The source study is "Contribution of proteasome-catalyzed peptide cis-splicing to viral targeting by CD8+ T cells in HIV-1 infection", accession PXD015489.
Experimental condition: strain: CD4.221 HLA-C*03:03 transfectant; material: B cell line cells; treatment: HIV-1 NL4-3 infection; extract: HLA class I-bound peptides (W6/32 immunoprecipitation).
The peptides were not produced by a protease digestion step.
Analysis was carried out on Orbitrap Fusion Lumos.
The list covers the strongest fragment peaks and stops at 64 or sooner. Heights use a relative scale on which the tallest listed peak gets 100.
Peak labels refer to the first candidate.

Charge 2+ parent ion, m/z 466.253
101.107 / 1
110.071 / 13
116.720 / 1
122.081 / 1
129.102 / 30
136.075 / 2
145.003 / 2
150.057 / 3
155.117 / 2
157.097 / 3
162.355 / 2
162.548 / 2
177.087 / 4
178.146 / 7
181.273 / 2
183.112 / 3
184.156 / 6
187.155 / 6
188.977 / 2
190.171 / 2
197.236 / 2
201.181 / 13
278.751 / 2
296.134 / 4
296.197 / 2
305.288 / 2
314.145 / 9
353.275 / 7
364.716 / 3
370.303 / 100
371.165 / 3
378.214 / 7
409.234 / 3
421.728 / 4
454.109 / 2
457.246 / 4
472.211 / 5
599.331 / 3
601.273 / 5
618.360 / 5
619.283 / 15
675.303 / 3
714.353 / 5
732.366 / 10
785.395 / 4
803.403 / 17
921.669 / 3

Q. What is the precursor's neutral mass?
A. M = (m/z − 1.00728) × 2 = 930.491 Da.

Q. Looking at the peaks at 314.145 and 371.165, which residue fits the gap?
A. Difference 57.020, in line with glycine (G) (residue mass 57.021).

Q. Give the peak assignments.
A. a1 (101.107); Imm-H (110.071); y2 (177.087); b2-NH3 (183.112); y3-H2O (296.134); b3-NH3 (296.197); y3 (314.145); y4 (371.165); b7++ (378.214); b8++ (421.728); prec-H2O++ (457.246); y5 (472.211); y6-H2O (601.273); b6 (618.360); y6 (619.283); y7-H2O (714.353); y7 (732.366); y8-H2O (785.395); y8 (803.403)

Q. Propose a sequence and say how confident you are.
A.
1) KAIFTGHSA | 0.99

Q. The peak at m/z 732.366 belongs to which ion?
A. At m/z 732.366: y7, corresponding to the last 7 residues (IFTGHSA), charge 1+.

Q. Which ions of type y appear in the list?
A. y2, y3, y4, y5, y6, y7 and y8.

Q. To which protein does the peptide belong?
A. Histone-binding protein RBBP7 (RBBP7, Q16576), residues 219 to 227.